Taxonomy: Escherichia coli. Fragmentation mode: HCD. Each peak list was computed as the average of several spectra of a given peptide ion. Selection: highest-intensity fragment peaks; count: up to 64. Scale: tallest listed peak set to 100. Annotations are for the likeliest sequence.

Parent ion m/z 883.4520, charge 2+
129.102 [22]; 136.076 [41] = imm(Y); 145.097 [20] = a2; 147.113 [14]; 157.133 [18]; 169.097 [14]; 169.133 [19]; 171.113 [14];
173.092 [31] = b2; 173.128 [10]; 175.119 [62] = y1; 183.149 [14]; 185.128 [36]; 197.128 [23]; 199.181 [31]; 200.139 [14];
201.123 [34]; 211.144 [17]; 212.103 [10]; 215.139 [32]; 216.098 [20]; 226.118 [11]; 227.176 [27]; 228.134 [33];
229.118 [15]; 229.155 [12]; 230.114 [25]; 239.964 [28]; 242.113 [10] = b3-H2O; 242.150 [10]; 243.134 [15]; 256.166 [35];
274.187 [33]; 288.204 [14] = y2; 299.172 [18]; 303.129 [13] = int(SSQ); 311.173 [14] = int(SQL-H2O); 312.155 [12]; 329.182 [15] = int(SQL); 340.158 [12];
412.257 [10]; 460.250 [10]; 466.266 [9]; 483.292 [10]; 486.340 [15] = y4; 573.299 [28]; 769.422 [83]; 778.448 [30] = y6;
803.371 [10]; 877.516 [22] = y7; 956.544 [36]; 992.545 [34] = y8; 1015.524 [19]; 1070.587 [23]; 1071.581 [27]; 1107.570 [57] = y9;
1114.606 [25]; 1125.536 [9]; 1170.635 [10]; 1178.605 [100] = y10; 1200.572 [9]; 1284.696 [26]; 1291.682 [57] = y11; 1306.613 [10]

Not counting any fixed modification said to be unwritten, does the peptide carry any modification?
No, nothing to report.

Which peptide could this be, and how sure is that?
TASSQLADDVYEVVLR, high, 99%

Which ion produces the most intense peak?
m/z 1178.605 corresponds to y10, i.e. the last 10 residues (ADDVYEVVLR), charge 1+.